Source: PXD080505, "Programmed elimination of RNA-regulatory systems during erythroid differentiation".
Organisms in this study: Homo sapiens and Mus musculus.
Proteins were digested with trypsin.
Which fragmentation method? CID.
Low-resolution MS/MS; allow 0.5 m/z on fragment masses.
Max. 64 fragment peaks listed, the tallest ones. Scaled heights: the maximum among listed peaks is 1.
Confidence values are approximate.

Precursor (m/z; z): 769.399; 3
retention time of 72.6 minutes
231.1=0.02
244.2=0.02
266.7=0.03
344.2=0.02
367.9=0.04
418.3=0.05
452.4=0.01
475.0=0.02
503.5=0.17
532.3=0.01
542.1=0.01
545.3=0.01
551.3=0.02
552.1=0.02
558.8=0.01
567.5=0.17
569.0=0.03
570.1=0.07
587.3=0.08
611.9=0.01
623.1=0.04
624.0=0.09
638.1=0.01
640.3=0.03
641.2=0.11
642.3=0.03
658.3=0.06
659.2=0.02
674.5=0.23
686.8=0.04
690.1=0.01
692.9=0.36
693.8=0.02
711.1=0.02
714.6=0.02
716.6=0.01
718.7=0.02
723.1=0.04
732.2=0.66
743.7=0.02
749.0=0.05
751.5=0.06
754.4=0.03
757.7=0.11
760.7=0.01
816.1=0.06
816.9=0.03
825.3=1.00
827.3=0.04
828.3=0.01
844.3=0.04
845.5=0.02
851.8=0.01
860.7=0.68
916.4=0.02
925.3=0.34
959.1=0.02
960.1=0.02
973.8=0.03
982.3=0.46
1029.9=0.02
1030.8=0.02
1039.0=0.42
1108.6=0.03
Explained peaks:
266.7  y2^2
367.9  y4^2
418.3  y5^2
503.5  y7^2
567.5  y8^2
624.0  y9^2
674.5  y10^2
732.2  y11^2
825.3  y12^2
860.7  y13^2
925.3  y14^2
982.3  y15^2
1039.0  y16^2
692.9  y16^3
231.1  b2
658.3  b6
844.3  b7
723.1  y11-H2O^2
816.1  y12-H2O^2
640.3  b6-H2O
641.2  b6-NH3
827.3  b7-NH3
587.3  b5 or b10^2
659.2  b6 13C
828.3  b7-NH3 13C
845.5  b7 13C
Potential peptides: {"TELNEAWDTLQGLTSDRK[+229.1629]": "99%"}
Calculated mass: 2305.1753 Da; Backbone bonds with an ion: 13 of 17; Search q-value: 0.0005; From protein: Spectrin alpha chain, erythrocytic 1 (Spta1, P08032); Taxon: Mus musculus; Observed mass: 2305.175 Da; Order taken from the database: T1-E2, G12-L13, S15-D16, R17-K18